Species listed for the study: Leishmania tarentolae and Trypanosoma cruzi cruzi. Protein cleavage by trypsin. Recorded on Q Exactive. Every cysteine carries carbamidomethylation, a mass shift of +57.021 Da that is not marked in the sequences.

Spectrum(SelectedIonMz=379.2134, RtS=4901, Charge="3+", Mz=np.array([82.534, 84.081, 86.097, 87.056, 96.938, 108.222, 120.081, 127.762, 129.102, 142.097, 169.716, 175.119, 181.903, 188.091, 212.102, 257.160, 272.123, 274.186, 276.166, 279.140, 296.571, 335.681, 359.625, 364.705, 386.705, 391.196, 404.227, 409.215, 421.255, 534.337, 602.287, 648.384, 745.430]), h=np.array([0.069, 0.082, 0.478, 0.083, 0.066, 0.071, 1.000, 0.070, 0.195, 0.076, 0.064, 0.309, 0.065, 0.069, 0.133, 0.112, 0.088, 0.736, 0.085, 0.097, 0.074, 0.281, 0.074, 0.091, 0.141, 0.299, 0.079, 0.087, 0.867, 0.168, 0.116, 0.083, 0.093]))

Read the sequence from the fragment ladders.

A precursor at m/z 379.2134 with charge 3+ means a neutral mass of 1134.618 Da.

y ladder from the C-terminus, baseline water + proton = 19.018:
y1 175.119: +156.101 = R
y2 274.186: +99.067 = V
y3 421.255: +147.069 = F
y4 534.337: +113.082 = L/I
y5 648.384: +114.047 = N
y6 745.430: +97.046 = P
The gap from the last y ion to the whole peptide (MH+) is 390.20, which corresponds to a gap that this step does not resolve

b series, read from the N-terminus, starting from a proton (1.007):
b2 276.166: +275.159 = tentatively F + K, order unknown
b3 391.196: +115.030 = D
b5 602.287: +211.091 = tentatively N + P, order unknown

Result: {275.159}DPNLFVR, incomplete where a mass is shown. Read L as L or I.

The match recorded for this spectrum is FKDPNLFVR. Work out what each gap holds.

Gap 275.159 -> FK (275.163)
The whole peptide comes to 1134.619 Da, against 1134.618 measured.

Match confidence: 99%
Peak assignments: K-NH3 immonium at 84.081; L/I immonium at 86.097; N immonium at 87.056; F immonium at 120.081; y1 at 175.119; internal PN at 212.102; y2-NH3 at 257.160; y2 at 274.186; b2 at 276.166; y6-NH3(2+) at 364.705; b3 at 391.196; y3-NH3 at 404.227; y3 at 421.255; y4 at 534.337; b5 at 602.287; y5 at 648.384; y6 at 745.430